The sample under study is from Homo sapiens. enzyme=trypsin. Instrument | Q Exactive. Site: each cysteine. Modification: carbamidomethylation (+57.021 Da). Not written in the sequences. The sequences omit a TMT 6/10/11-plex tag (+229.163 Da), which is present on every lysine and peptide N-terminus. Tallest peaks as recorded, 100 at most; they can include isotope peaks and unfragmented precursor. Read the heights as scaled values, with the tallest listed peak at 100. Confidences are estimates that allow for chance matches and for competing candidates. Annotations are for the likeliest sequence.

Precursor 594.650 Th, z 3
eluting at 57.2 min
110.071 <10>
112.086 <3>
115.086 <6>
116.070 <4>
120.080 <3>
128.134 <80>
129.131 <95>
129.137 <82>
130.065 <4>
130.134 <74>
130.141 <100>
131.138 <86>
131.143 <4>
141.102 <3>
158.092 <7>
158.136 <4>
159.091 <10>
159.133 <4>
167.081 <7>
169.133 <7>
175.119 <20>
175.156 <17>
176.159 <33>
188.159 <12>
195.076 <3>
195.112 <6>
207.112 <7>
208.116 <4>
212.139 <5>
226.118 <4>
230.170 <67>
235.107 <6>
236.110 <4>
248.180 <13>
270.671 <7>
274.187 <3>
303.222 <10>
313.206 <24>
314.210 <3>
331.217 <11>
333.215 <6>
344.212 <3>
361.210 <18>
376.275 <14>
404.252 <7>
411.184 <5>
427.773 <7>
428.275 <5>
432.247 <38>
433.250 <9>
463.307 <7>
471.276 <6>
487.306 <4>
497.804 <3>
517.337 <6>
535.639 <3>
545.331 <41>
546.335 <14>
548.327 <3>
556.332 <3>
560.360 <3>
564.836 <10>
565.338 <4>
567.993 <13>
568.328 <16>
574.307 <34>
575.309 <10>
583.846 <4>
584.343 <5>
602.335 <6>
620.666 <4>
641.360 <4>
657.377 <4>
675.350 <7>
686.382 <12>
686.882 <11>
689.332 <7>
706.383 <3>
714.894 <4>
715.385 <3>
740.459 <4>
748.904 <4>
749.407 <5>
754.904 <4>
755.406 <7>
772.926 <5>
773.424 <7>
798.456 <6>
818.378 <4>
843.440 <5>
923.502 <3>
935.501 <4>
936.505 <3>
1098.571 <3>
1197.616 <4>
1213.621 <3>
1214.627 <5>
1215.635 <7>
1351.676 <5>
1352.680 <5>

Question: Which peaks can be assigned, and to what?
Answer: 175.119 (y1 +R); 274.187 (y2 +V); 574.307 (y4 +WN); 689.332 (y5 +D); 818.378 (y6 +E); 686.382 (y9 2+ +PVK); 411.184 (b1 +T(ph)); 158.092 (y1-NH3); 112.086 (imm(R-NH3)); 159.091 (imm(W)); 230.170 (cleaved tag); 128.134 (reporter ion); 129.131 (reporter ion); 129.137 (reporter ion); 130.134 (reporter ion); 130.141 (reporter ion); 131.138 (reporter ion); 131.143 (reporter ion); 575.309 (y4 iso1); 686.882 (y9 2+ iso1)

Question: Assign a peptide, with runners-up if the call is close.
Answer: T(ph)PVKEDWNVR (prob. 0.99)